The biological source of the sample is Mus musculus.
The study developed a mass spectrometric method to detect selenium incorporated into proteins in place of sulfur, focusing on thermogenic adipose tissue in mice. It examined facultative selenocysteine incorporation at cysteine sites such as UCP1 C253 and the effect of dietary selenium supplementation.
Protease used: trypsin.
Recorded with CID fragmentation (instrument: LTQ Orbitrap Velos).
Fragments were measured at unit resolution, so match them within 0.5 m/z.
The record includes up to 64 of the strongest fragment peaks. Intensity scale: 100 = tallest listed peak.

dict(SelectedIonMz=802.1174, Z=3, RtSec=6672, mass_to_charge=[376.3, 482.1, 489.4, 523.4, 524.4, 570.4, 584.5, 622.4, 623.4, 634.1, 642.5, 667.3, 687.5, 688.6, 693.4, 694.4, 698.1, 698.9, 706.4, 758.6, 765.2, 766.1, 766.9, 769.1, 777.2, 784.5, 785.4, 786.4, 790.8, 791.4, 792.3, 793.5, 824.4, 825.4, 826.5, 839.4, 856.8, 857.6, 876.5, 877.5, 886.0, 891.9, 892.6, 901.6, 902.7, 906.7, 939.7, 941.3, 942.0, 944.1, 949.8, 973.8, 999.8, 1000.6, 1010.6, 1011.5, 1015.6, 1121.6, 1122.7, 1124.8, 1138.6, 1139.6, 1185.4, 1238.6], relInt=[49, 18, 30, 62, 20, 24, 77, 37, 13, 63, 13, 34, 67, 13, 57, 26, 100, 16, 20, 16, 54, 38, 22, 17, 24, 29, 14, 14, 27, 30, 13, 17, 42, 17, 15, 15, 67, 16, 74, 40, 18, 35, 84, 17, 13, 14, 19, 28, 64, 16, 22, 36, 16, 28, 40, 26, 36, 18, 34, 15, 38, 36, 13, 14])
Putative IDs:
1) [+229.1629]-FSELVAPGHVQWMAVFK[+229.1629] - very high, 99%
Modifications: a TMT 6/10/11-plex tag on the N-terminus and a TMT 6/10/11-plex tag on K17 | Molecular formula: C109[13C]8H176N24[15N]2O26S | Mass error: +5.2 ppm | Bond coverage: 11 of 16 | Protein's organism: Mus musculus | Neutral mass: 2403.330 Da | Order taken from the database: F1-E3, V5-A6, P7-H9
Assignments:
m/z 376.3: y(1)
m/z 523.4: y(2)
m/z 622.4: y(3)
m/z 693.4: y(4)
m/z 824.4: y(5)
m/z 1010.6: y(6)
m/z 1138.6: y(7)
m/z 765.2: y(11)++
m/z 906.7: y(14)++
m/z 706.4: b(4)
m/z 876.5: b(6)
m/z 584.5: b(9)++
m/z 634.1: b(10)++
m/z 698.1: b(11)++
m/z 856.8: b(13)++
m/z 891.9: b(14)++
m/z 1121.6: y(7)-NH3
m/z 524.4: y(2) 13C
m/z 623.4: y(3) 13C
m/z 694.4: y(4) 13C
m/z 825.4: y(5) 13C
m/z 877.5: b(6) 13C
m/z 1011.5: y(6) 13C